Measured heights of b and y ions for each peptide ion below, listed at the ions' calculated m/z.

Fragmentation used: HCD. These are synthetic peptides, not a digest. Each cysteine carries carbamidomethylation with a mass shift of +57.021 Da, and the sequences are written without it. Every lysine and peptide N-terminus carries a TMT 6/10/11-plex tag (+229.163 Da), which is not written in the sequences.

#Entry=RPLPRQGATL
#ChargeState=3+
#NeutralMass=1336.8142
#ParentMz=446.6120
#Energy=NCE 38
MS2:
132.102,100 = y1 / 193.639,63 = b1++ / 233.150,69 = y2 / 298.708,14 = b3++ / 347.234,3 = b4++ / 386.271,26 = b1 /
425.285,51 = b5++ / 489.314,9 = b6++ / 517.825,43 = b7++ / 553.343,26 = b8++ / 603.867,11 = b9++ / 742.421,37 = y7 /
952.557,26 = y9

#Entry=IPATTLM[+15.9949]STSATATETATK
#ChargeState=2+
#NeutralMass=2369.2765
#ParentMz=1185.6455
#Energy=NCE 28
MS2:
343.254,100 = b1 / 376.276,15 = y1 / 477.323,12 = y2 / 511.344,8 = b3 / 548.361,9 = y3 / 612.392,8 = b4 /
649.408,12 = y4 / 713.440,7 = b5 / 778.451,6 = y5 / 826.524,12 = b6 / 879.498,11 = y6 / 930.477,2 = y16++ /
950.536,9 = y7 / 973.559,7 = b7 / 1014.522,56 = y18++ / 1051.583,14 = y8 / 1060.591,2 = b8 / 1122.620,10 = y9 /
1161.639,3 = b9 / 1209.652,11 = y10 / 1248.671,3 = b10 / 1310.700,9 = y11 / 1319.708,4 = b11 / 1397.732,11 = y12 /
1420.755,2 = b12 / 1592.840,1 = b14 / 1657.852,3 = y14 / 1758.899,2 = y15

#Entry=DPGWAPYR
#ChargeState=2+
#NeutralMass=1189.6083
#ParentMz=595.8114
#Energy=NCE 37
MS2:
175.119,26 = y1 / 338.182,1 = y2 / 345.197,75 = b1 / 435.235,9 = y3 / 442.250,1 = b2 / 499.271,10 = b3 /
506.272,5 = y4 / 685.351,20 = b4 / 692.352,2 = y5 / 749.373,3 = y6 / 756.388,26 = b5 / 846.426,100 = y7 /
853.441,1 = b6 / 1016.504,2 = b7

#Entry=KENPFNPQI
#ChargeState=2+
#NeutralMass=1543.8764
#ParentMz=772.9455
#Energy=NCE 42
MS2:
260.160,18 = y2 / 357.213,48 = y3 / 464.287,76 = b4++ / 471.256,2 = y4 / 537.821,60 = b5++ / 587.428,37 = b1 /
594.843,100 = b6++ / 643.369,10 = b7++ / 707.398,2 = b8++ / 716.471,31 = b2 / 830.514,71 = b3 / 927.566,11 = b4 /
1074.635,10 = b5 / 1188.678,27 = b6